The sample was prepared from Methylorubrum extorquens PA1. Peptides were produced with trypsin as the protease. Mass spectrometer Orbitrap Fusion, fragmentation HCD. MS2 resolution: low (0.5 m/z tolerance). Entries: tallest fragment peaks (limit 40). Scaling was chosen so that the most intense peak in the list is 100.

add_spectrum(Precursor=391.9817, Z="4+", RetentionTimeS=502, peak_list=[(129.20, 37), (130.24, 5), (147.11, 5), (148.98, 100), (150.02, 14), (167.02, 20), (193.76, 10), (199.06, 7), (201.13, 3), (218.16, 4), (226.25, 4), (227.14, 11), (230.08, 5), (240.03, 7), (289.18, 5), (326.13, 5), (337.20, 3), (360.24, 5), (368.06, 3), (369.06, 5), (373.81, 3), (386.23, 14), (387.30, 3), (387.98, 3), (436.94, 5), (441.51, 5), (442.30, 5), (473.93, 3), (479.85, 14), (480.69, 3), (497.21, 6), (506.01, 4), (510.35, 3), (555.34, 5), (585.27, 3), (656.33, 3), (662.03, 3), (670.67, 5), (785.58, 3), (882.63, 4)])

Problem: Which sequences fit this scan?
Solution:
1. KPEVTKPEAAKPAAK (confidence 0.99)

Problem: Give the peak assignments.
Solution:
ion	m/z
y1-18	129.20
y1	147.11
y4^2+	193.76
y2-17	201.13
y2	218.16
b2	226.25
y3	289.18
b3-18	337.20
y4	386.23
y4 iso1	387.30
y14^3+	479.85
y10^2+	506.01
b5	555.34
y6	585.27
y7	656.33
y8	785.58
y9	882.63

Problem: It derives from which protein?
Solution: Serine-type D-alanyl-D-alanine carboxypeptidase (TK0001_4910, A0A2N9AVX1), residues 473 to 487.